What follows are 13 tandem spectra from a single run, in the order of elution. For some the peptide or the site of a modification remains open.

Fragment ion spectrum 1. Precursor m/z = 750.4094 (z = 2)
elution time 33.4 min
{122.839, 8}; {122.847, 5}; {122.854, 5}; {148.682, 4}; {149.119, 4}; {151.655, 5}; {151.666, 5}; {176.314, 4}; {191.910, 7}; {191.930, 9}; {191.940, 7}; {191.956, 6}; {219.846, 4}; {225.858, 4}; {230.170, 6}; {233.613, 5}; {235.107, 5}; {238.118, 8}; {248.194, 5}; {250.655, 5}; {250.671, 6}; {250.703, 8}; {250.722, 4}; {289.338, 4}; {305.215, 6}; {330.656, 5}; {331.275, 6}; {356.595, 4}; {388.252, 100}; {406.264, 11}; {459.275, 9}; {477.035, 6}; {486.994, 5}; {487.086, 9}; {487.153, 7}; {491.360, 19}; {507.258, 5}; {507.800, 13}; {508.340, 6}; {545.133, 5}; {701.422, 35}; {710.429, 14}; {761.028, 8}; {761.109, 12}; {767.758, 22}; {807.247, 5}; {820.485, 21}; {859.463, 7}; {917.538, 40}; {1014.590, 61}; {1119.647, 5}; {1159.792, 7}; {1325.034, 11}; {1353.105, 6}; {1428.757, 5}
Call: [TMTpro]-T[Phospho]PPPSQGK[TMTpro]
Estimated probability: 0.55
Alternatives: none
Fragment assignments: {"y2": 508.340, "y5": 820.485, "y6": 917.538, "y6^2": 459.275, "y7": 1014.590, "y7^2": 507.800, "prec-H3PO4^2": 701.422, "int PPPSQ": 507.258, "whole tag": 305.215}

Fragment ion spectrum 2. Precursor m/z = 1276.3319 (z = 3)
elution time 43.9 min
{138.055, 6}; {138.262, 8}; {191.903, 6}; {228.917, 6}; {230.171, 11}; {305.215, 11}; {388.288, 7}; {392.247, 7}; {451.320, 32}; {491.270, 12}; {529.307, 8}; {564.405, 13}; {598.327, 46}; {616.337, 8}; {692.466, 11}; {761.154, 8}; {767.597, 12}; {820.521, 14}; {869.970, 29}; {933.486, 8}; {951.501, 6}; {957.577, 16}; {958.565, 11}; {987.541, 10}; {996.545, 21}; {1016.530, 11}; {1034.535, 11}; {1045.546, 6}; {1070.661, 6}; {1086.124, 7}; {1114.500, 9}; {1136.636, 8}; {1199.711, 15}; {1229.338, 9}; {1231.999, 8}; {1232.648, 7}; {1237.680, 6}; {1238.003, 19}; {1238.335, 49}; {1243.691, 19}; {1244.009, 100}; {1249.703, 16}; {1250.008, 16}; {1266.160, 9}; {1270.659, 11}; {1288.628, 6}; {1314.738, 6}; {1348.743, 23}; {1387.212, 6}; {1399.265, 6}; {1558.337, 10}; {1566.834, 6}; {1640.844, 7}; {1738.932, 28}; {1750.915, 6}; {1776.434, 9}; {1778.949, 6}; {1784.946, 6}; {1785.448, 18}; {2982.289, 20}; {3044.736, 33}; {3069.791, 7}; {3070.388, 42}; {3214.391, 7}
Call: unknown

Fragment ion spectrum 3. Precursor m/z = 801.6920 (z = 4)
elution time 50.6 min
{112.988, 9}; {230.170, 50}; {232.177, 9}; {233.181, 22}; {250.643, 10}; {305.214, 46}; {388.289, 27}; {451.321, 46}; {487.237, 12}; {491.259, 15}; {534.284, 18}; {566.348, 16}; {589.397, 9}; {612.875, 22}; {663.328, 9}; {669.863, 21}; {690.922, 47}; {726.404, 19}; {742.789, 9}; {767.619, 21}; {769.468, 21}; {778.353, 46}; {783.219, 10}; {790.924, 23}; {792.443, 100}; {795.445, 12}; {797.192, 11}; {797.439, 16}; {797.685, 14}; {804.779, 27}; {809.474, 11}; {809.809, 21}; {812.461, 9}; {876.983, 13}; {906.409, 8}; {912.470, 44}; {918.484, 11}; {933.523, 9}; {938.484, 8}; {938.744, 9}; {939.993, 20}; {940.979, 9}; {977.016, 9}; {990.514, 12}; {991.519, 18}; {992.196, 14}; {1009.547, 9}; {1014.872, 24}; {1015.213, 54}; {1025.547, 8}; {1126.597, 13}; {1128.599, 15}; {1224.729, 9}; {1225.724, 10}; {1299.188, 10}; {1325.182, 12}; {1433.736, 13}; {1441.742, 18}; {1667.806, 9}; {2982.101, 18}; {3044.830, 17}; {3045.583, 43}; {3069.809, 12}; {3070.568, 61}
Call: [TMTpro]-NDEDQK[TMTpro]IEQDGVK[TMTpro]PEDK[TMTpro]
Estimated probability: 0.99
Alternatives: none
Molecular formula: C113[13C]28H231N27[15N]8O47 | Protein: Neuromodulin (Gap43, P06837)
Fragment assignments: {"y1": 451.321, "y2": 566.348, "y4": 792.443, "y5^2": 612.875, "y7^2": 690.922, "y9^2": 812.461, "y10^2": 876.983, "y11^2": 933.523, "y13^3": 809.474, "b2": 534.284, "b3": 663.328, "b4": 778.353, "b5": 906.409, "b6^2": 669.863, "b7^2": 726.404, "b8^2": 790.924, "b10^2": 912.470, "b11^2": 940.979, "b12^2": 990.514, "b13^3": 804.779, "b16^3": 918.484, "prec-H2O^4": 797.192, "prec-NH3^4": 797.439, "int GVK[TMTpro]": 589.397, "whole tag": 305.214, "prec-NH3^4+i": 797.685, "y13^3+i": 809.809}

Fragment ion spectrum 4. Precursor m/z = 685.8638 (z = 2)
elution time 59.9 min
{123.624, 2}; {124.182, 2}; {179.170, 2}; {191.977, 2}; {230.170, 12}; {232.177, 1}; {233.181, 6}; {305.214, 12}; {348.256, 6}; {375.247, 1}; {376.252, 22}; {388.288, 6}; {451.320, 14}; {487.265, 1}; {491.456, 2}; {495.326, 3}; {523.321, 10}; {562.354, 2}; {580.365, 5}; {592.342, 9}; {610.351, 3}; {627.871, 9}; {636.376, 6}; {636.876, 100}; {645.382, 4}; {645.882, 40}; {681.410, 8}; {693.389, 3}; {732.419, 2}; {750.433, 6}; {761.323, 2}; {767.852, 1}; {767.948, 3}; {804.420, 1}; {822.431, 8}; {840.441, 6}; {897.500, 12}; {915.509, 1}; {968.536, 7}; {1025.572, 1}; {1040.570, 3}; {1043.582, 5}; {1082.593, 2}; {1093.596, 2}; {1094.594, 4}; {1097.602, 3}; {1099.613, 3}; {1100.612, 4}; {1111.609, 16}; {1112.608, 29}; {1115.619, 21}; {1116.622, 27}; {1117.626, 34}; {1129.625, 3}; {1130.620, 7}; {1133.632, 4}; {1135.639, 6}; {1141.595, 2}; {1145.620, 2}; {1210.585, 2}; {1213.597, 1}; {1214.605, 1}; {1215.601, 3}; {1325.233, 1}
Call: [TMTpro]-AFSTEVQER
Estimated probability: 0.55
Alternatives: none
Fragment assignments: {"b1": 376.252, "b2": 523.321, "b3": 610.351, "b5": 840.441, "b3-H2O": 592.342, "b4-H2O": 693.389, "b5-H2O": 822.431, "a1": 348.256, "a2": 495.326, "whole tag": 305.214}

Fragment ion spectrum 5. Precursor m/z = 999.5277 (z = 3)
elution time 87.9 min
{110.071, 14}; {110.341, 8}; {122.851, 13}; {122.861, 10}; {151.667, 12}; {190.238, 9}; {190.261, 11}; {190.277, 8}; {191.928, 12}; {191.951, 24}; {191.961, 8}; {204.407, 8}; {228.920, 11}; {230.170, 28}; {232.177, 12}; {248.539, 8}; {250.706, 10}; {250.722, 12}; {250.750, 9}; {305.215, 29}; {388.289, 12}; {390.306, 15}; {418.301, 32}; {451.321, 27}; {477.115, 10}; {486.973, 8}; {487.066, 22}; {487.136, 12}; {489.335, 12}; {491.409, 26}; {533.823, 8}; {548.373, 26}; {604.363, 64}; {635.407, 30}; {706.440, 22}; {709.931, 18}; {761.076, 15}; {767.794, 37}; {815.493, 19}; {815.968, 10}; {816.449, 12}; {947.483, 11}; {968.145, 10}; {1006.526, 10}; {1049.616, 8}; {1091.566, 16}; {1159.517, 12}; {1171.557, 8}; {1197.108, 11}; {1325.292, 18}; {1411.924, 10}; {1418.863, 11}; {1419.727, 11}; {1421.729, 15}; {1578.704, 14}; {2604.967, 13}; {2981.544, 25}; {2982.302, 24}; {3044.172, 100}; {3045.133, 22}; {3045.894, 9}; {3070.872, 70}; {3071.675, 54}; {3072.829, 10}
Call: [TMTpro]-IADPDAVK[TMTpro]PDDWDEDAPSK[TMTpro]
Estimated probability: 0.98
Alternatives: none
Molecular formula: C114[13C]21H209N25[15N]6O44 | Protein: Calnexin (Canx, P35564)
Fragment assignments: {"y1": 451.321, "y3": 635.407, "y4": 706.440, "y11": 1578.704, "y16^2": 1197.108, "b1": 418.301, "b2": 489.335, "b3": 604.363, "b5": 816.449, "b8": 1418.863, "b8^2": 709.931, "b10^2": 815.968, "a1": 390.306, "int PDAVK[TMTpro]": 815.493, "whole tag": 305.215}

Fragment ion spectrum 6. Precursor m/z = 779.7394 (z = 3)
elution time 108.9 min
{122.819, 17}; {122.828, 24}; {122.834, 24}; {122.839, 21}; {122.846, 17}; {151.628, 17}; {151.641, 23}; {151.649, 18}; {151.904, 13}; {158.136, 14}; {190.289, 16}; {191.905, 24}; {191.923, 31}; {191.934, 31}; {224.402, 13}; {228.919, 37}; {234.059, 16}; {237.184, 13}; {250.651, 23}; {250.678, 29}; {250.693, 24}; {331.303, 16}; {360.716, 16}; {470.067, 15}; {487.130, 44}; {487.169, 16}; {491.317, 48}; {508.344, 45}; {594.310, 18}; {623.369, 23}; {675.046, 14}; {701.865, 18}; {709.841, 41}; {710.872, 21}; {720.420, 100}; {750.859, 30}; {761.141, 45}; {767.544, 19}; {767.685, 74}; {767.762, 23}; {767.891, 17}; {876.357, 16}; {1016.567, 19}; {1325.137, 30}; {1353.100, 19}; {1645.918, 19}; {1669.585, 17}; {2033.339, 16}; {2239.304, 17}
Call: [TMTpro]-RSLEGIFDDT[Phospho]VPDGK[TMTpro]
Estimated probability: 0.50
Alternatives: [TMTpro]-RS[Phospho]LEGIFDDTVPDGK[TMTpro] [0.25]
The doubt is over which residue is modified.
Fragment assignments (first sequence): {"y2": 508.344, "y3": 623.369, "y4": 720.420, "y4^2": 360.716, "y2-NH3": 491.317, "b10-H3PO4^2": 710.872, "b10-H2O^2": 750.859}

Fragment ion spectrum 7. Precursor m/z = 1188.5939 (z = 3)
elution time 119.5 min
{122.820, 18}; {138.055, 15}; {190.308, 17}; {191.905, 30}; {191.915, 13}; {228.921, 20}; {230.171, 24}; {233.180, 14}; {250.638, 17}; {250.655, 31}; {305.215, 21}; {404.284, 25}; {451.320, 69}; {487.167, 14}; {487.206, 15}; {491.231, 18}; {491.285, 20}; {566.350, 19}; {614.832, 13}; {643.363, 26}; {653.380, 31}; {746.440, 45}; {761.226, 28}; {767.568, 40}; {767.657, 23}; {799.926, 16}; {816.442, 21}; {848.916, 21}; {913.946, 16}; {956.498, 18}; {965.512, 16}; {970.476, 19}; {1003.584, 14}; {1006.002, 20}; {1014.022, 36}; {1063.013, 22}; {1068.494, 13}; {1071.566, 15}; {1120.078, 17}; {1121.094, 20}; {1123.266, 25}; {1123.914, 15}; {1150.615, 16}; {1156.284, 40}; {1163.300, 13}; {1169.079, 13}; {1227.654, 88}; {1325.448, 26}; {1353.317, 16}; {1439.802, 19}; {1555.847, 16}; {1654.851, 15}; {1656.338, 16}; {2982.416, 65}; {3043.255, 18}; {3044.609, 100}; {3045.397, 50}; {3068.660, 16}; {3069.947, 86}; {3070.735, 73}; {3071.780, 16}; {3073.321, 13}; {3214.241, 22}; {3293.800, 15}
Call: unassigned

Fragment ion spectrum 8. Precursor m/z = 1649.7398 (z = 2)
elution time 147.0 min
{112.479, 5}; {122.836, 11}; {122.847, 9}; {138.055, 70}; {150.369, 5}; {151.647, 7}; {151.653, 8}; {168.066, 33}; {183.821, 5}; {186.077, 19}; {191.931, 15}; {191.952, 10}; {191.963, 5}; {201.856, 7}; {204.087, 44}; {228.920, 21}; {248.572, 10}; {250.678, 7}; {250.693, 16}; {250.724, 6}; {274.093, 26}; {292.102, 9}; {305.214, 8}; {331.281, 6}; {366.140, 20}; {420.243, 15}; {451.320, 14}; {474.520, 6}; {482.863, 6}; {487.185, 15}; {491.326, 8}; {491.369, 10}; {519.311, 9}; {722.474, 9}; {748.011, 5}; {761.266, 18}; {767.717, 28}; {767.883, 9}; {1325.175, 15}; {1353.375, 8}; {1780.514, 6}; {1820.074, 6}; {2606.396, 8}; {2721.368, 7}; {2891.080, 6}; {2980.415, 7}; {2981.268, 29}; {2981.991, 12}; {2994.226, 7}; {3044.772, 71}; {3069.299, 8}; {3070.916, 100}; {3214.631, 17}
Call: none found

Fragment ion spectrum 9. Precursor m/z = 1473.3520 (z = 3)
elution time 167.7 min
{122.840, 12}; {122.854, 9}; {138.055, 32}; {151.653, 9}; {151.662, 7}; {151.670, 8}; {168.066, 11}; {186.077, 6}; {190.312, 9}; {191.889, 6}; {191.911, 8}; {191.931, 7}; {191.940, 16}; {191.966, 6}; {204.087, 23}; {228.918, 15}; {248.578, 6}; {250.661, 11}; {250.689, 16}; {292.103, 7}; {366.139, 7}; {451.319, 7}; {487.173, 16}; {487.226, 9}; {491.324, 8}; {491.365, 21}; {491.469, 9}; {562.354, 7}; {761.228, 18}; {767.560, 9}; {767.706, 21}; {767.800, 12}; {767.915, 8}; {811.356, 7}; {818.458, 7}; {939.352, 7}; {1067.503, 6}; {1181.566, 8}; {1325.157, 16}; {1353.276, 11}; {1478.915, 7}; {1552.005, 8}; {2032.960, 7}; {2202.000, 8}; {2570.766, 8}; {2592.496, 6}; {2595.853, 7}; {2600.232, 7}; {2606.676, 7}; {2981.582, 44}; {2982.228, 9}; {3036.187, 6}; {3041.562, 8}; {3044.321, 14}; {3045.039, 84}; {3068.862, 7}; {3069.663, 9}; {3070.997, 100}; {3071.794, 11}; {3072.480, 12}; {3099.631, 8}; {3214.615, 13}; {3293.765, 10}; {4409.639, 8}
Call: none found

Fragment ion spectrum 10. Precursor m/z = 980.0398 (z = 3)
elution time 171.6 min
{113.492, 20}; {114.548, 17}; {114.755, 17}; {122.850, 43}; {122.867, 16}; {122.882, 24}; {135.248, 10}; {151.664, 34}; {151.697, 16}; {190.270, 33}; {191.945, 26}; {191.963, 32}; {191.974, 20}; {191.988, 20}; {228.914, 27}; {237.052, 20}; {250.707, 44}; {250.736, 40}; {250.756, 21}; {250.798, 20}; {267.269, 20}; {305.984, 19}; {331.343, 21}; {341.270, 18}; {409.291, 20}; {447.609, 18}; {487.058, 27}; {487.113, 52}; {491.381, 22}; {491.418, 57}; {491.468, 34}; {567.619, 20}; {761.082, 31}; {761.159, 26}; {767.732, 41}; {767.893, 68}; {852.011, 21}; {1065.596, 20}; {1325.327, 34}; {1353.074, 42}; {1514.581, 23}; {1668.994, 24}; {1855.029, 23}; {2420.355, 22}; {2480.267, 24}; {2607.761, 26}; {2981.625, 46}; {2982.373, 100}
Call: none found

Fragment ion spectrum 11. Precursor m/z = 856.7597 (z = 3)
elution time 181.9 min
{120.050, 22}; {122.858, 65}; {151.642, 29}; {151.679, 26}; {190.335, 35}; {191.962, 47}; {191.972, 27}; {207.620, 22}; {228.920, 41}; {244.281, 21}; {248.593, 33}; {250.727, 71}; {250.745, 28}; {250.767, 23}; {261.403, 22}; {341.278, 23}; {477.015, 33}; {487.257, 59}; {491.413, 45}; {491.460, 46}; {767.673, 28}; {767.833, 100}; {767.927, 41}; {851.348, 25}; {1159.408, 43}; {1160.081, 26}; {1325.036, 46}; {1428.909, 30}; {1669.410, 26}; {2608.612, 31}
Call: no confident match

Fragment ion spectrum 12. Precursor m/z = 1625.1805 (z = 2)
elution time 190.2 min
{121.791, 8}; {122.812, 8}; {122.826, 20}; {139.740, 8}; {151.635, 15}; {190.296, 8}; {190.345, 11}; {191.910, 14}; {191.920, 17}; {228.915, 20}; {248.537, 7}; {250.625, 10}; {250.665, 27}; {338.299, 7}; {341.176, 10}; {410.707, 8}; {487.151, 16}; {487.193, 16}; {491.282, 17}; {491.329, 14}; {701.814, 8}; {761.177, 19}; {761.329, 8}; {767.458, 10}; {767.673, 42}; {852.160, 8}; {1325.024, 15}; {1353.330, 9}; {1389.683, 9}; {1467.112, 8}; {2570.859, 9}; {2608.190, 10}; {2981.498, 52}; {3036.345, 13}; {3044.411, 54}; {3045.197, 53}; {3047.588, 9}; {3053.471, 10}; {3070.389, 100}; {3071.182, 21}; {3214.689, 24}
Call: unassigned

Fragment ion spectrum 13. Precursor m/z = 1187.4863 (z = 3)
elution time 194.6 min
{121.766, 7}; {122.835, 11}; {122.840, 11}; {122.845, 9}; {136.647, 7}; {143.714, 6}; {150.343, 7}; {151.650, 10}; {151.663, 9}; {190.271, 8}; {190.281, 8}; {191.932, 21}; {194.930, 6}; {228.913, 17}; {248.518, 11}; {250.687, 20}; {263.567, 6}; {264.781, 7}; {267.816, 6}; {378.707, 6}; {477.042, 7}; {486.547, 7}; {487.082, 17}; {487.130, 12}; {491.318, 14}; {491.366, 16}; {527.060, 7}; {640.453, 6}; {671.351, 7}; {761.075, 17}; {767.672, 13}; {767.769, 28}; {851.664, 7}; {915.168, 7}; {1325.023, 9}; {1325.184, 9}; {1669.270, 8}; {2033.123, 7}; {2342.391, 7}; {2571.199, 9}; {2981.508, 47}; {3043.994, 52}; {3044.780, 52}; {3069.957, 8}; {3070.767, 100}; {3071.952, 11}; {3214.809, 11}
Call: none found

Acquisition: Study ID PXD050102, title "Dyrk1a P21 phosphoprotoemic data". Sampled organism(s): Mus musculus. Recorded for this sample: material: whole brain; time: postnatal day 21; extract: phosphopeptide immunoaffinity enrichment. Protease used: trypsin. Instrument = Orbitrap Fusion; fragmentation = HCD.